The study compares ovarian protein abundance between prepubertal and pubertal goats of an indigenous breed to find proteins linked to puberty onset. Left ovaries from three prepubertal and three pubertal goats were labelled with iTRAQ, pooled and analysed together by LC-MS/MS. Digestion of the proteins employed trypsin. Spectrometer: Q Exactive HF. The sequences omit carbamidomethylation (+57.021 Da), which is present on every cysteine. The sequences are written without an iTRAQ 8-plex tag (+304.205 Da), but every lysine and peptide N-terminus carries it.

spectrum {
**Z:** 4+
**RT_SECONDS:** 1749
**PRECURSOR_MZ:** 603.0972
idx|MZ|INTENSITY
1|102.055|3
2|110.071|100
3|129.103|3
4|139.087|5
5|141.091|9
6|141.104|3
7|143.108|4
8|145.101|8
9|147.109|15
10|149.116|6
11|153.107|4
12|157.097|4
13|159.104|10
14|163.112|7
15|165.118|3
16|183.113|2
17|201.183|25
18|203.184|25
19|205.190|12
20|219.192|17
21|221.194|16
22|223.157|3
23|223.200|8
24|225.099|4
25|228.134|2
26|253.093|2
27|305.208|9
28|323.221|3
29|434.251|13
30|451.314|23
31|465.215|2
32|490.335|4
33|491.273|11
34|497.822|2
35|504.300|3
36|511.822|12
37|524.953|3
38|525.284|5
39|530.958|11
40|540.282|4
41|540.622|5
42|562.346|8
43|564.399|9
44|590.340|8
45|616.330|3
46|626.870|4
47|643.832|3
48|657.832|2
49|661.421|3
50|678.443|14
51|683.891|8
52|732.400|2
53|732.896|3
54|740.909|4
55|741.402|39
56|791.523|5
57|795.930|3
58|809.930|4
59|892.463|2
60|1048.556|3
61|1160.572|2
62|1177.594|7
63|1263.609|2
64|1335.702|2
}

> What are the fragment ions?
imm H 110.071
b8++ 741.402
y1 451.314
y3 678.443
b1 434.251
b4++ 511.822
b2 491.273
y2 564.399
whole tag 305.208
b5++ 562.346
b3 590.340
b7++ 683.891
y4 791.523
b6++ 626.870
b9+++ 540.282
internal GV 157.097
b9++ 809.930
internal DH-CO 225.099
y3-NH3 661.421
b8-NH3++ 732.896
internal GV-CO 129.103
imm E 102.055
b8-H2O++ 732.400
internal IN 228.134
internal DH 253.093

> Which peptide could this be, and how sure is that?
EGVKTENDHINLK
Assignment confidence: 99%

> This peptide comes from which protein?
Ubiquitin-like domain-containing protein (A0A8C2NS90), residues 8 to 20; number of other genes with the same peptide: 3.

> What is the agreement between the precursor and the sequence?
The calculated m/z is 603.1021, so the error is -8.1 ppm.

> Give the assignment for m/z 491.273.
m/z 491.273 = b2; the first 2 residues (EG), charge 1+.

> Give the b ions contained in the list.
b1, b2, b3, b4, b5, b6, b7, b8 and b9.